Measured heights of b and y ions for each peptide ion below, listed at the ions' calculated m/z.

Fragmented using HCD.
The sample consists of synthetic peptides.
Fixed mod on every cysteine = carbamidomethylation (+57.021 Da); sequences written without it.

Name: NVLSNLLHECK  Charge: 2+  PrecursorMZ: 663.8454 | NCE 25
m_z 147.113 y 10 label y1
m_z 214.119 y 93 label b2
m_z 307.143 y 25 label y2
m_z 327.203 y 36 label b3
m_z 414.235 y 8 label b4
m_z 436.186 y 20 label y3
m_z 457.232 y 2 label y7++
m_z 500.748 y 8 label y8++
m_z 528.278 y 3 label b5
m_z 557.290 y 90 label y9++
m_z 573.245 y 40 label y4
m_z 606.824 y 17 label y10++
m_z 641.362 y 10 label b6
m_z 686.329 y 24 label y5
m_z 754.446 y 6 label b7
m_z 799.413 y 10 label y6
m_z 891.505 y 11 label b8
m_z 913.456 y 23 label y7
m_z 1000.488 y 91 label y8
m_z 1020.547 y 13 label b9
m_z 1113.572 y 100 label y9
m_z 1180.578 y 5 label b10

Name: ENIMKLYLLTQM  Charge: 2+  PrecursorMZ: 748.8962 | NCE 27
m_z 150.058 y 16 label y1
m_z 244.093 y 65 label b2
m_z 278.117 y 100 label y2
m_z 357.177 y 44 label b3
m_z 379.165 y 92 label y3
m_z 488.217 y 15 label b4
m_z 492.249 y 18 label y4
m_z 503.276 y 5 label b8++
m_z 559.818 y 11 label b9++
m_z 605.333 y 16 label y5
m_z 610.341 y 15 label b10++
m_z 616.312 y 27 label b5
m_z 729.396 y 35 label b6
m_z 768.396 y 4 label y6
m_z 892.460 y 36 label b7
m_z 1005.544 y 76 label b8
m_z 1009.575 y 18 label y8
m_z 1118.628 y 75 label b9
m_z 1140.616 y 22 label y9
m_z 1219.676 y 36 label b10
m_z 1253.700 y 9 label y10
m_z 1347.734 y 3 label b11

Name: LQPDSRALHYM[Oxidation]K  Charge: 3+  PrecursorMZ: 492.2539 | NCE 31
m_z 147.113 y 4 label y1
m_z 242.150 y 25 label b2
m_z 294.148 y 9 label y2
m_z 297.639 y 1 label y4++
m_z 389.699 y 2 label y6++
m_z 457.212 y 7 label y3
m_z 511.266 y 36 label y8++
m_z 568.779 y 3 label y9++
m_z 594.270 y 3 label y4
m_z 617.306 y 100 label y10++
m_z 664.824 y 1 label b11++
m_z 681.335 y 2 label y11++
m_z 707.354 y 1 label y5
m_z 778.392 y 4 label y6
m_z 1021.525 y 1 label y8
m_z 1136.552 y 1 label y9

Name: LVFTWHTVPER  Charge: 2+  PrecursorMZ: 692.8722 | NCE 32
m_z 175.119 y 26 label y1
m_z 213.160 y 50 label b2
m_z 304.162 y 2 label y2
m_z 360.228 y 12 label b3
m_z 369.698 y 27 label y6++
m_z 401.214 y 55 label y3
m_z 461.276 y 11 label b4
m_z 462.738 y 15 label y7++
m_z 500.283 y 25 label y4
m_z 513.262 y 17 label y8++
m_z 586.796 y 53 label y9++
m_z 601.330 y 74 label y5
m_z 636.330 y 10 label y10++
m_z 647.355 y 2 label b5
m_z 738.389 y 100 label y6
m_z 784.414 y 11 label b6
m_z 885.462 y 5 label b7
m_z 924.469 y 49 label y7
m_z 984.530 y 3 label b8
m_z 1025.516 y 37 label y8
m_z 1172.585 y 48 label y9
m_z 1210.625 y 1 label b10
m_z 1271.653 y 3 label y10

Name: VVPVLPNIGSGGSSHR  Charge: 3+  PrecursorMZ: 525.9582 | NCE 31
m_z 175.119 y 7 label y1
m_z 199.144 y 23 label b2
m_z 200.109 y 1 label y3++
m_z 243.625 y 2 label y4++
m_z 272.135 y 6 label y5++
m_z 296.197 y 1 label b3
m_z 300.646 y 11 label y6++
m_z 312.178 y 3 label y2
m_z 344.162 y 15 label y7++
m_z 372.673 y 17 label y8++
m_z 399.210 y 5 label y3
m_z 429.215 y 5 label y9++
m_z 486.236 y 12 label y10++
m_z 486.242 y 12 label y4
m_z 534.763 y 100 label y11++
m_z 543.263 y 15 label y5
m_z 591.305 y 73 label y12++
m_z 600.285 y 33 label y6
m_z 640.839 y 5 label y13++
m_z 687.317 y 35 label y7
m_z 689.365 y 56 label y14++
m_z 744.338 y 66 label y8
m_z 857.422 y 10 label y9
m_z 971.465 y 7 label y10
m_z 1068.518 y 63 label y11
m_z 1181.602 y 6 label y12

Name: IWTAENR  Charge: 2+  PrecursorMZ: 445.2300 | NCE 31
m_z 175.119 y 4 label y1
m_z 245.124 y 1 label y4++
m_z 289.162 y 9 label y2
m_z 300.171 y 12 label b2
m_z 388.688 y 1 label y6++
m_z 401.218 y 1 label b3
m_z 418.204 y 4 label y3
m_z 489.242 y 16 label y4
m_z 590.289 y 100 label y5
m_z 776.369 y 23 label y6

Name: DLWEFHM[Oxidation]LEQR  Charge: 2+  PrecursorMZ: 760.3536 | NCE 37
m_z 175.119 y 38 label y1
m_z 229.118 y 29 label b2
m_z 303.178 y 100 label y2
m_z 415.198 y 64 label b3
m_z 415.203 y 64 label y6++
m_z 432.220 y 21 label y3
m_z 488.737 y 10 label y7++
m_z 544.240 y 33 label b4
m_z 544.747 y 3 label b8++
m_z 545.304 y 50 label y4
m_z 553.258 y 2 label y8++
m_z 646.298 y 9 label y9++
m_z 673.298 y 1 label b10++
m_z 691.309 y 6 label b5
m_z 692.340 y 29 label y5
m_z 828.367 y 9 label b6
m_z 829.398 y 29 label y6
m_z 975.403 y 3 label b7
m_z 976.467 y 20 label y7
m_z 1088.487 y 3 label b8
m_z 1105.510 y 13 label y8
m_z 1217.530 y 1 label b9
m_z 1291.589 y 3 label y9

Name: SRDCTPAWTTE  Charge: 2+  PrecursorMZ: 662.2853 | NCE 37
m_z 148.060 y 39 label y1
m_z 244.140 y 4 label b2
m_z 249.108 y 70 label y2
m_z 310.626 y 2 label b5++
m_z 350.156 y 8 label y3
m_z 359.153 y 13 label b6++
m_z 394.671 y 3 label b7++
m_z 487.711 y 6 label b8++
m_z 519.198 y 6 label b4
m_z 536.235 y 1 label y4
m_z 538.235 y 3 label b9++
m_z 620.246 y 34 label b5
m_z 704.325 y 1 label y6
m_z 717.298 y 3 label b6
m_z 788.336 y 100 label b7
m_z 805.373 y 3 label y7
m_z 974.415 y 47 label b8
m_z 1075.463 y 11 label b9
m_z 1176.510 y 6 label b10

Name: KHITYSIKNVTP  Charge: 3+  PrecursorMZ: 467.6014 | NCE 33
m_z 116.071 y 100 label y1
m_z 217.118 y 5 label y2
m_z 240.650 y 2 label b4++
m_z 266.161 y 9 label b2
m_z 322.182 y 2 label b5++
m_z 365.698 y 1 label b6++
m_z 379.245 y 10 label b3
m_z 480.293 y 4 label b4
m_z 486.287 y 1 label b8++
m_z 543.309 y 6 label b9++
m_z 558.325 y 1 label y5
m_z 592.843 y 4 label b10++
m_z 643.356 y 7 label b5
m_z 643.367 y 7 label b11++
m_z 730.388 y 4 label b6
m_z 843.472 y 8 label b7
m_z 971.567 y 3 label b8

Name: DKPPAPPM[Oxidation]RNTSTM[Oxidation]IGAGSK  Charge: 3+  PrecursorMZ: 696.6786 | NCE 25
m_z 147.113 y 2 label y1
m_z 234.145 y 1 label y2
m_z 244.129 y 22 label b2
m_z 291.166 y 1 label y3
m_z 341.182 y 7 label b3
m_z 419.225 y 2 label y5
m_z 509.272 y 5 label b5
m_z 790.382 y 24 label y15++
m_z 825.901 y 5 label y16++
m_z 874.427 y 56 label y17++
m_z 922.953 y 100 label y18++
m_z 971.461 y 2 label b19++

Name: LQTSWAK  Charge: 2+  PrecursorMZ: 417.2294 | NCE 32
m_z 147.113 y 100 label y1
m_z 218.150 y 57 label y2
m_z 242.150 y 32 label b2
m_z 404.229 y 33 label y3
m_z 592.309 y 78 label y5
m_z 720.367 y 32 label y6

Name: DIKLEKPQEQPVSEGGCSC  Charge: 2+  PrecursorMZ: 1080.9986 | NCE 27
m_z 179.048 y 8 label y1
m_z 229.118 y 2 label b2
m_z 266.081 y 23 label y2
m_z 357.213 y 7 label b3
m_z 426.111 y 18 label y3
m_z 470.297 y 26 label b4
m_z 483.133 y 7 label y4
m_z 540.154 y 35 label y5
m_z 599.340 y 38 label b5
m_z 669.197 y 16 label y6
m_z 727.435 y 38 label b6
m_z 756.229 y 55 label y7
m_z 811.425 y 5 label b14++
m_z 824.488 y 2 label b7
m_z 839.936 y 3 label b15++
m_z 855.297 y 4 label y8
m_z 868.447 y 4 label b16++
m_z 948.462 y 17 label b17++
m_z 952.350 y 100 label y9
m_z 952.546 y 9 label b8
m_z 966.943 y 26 label y17++
m_z 991.978 y 23 label b18++
m_z 1023.485 y 40 label y18++
m_z 1209.647 y 75 label b10
m_z 1306.700 y 3 label b11
m_z 1337.510 y 2 label y12
m_z 1405.769 y 50 label b12
m_z 1434.562 y 44 label y13
m_z 1492.801 y 14 label b13
m_z 1562.657 y 15 label y14
m_z 1621.843 y 25 label b14
m_z 1678.865 y 5 label b15
m_z 1691.700 y 7 label y15
m_z 1735.886 y 4 label b16
m_z 1804.784 y 9 label y16

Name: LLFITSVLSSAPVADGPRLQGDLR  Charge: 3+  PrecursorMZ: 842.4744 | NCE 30
m_z 175.119 y 27 label y1
m_z 227.175 y 82 label b2
m_z 288.203 y 66 label y2
m_z 374.244 y 49 label b3
m_z 506.288 y 39 label y9++
m_z 697.381 y 26 label y13++
m_z 732.900 y 24 label y14++
m_z 776.416 y 32 label y15++
m_z 819.932 y 77 label y16++
m_z 876.474 y 100 label y17++
m_z 926.008 y 34 label y18++
m_z 969.524 y 45 label y19++
m_z 1011.569 y 28 label y9
m_z 1020.048 y 43 label y20++
m_z 1076.590 y 21 label y21++

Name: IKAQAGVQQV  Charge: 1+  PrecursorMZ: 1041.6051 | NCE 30
m_z 242.186 y 8 label b2
m_z 246.145 y 11 label y2
m_z 374.203 y 15 label y3
m_z 441.282 y 10 label b4
m_z 512.319 y 33 label b5
m_z 569.341 y 19 label b6
m_z 601.330 y 16 label y6
m_z 668.409 y 100 label b7
m_z 729.389 y 15 label y7
m_z 796.468 y 59 label b8
m_z 800.426 y 14 label y8
m_z 924.526 y 50 label b9
m_z 928.521 y 13 label y9